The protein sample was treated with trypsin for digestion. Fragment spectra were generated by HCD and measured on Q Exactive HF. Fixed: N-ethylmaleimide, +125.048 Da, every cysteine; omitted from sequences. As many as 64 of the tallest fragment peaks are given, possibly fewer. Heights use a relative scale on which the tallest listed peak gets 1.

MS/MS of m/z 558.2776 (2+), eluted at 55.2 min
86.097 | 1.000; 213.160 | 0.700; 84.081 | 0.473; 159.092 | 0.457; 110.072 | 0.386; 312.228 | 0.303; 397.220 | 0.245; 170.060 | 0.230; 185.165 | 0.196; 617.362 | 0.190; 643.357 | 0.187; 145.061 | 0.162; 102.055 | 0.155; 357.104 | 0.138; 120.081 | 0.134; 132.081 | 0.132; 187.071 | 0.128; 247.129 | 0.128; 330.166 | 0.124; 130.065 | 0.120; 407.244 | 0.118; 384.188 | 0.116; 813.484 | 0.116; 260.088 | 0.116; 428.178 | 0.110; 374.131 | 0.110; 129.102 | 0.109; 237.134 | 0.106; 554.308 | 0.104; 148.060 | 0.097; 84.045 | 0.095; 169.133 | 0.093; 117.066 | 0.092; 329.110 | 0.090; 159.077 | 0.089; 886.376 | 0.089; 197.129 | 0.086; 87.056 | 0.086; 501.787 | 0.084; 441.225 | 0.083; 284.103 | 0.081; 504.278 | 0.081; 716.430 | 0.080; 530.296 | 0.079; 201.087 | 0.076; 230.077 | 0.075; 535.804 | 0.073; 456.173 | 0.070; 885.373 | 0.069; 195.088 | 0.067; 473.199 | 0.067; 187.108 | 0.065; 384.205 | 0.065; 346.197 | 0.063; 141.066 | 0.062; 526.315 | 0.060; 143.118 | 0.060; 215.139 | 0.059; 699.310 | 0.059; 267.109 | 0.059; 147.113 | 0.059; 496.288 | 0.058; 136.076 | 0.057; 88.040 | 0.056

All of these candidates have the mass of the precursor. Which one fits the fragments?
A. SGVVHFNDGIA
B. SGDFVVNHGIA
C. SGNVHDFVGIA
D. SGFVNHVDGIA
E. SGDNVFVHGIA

Answer: E, SGDNVFVHGIA. Matched fragment ions of the b and y series: 1 for A, 3 for B, 1 for C, 1 for D and 7 for E.

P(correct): 0.99
Peak annotations: 397.220 = y4, 496.288 = y5, 643.357 = y6, 145.061 = b2, 260.088 = b3, 374.131 = b4, 473.199 = b5, 357.104 = b4-NH3, 456.173 = b5-NH3, 117.066 = a2, 384.205 = int(FVH), 441.225 = int(FVHG), 86.097 = immonium L/I, 87.056 = immonium N, 88.040 = immonium D, 110.072 = immonium H, 120.081 = immonium F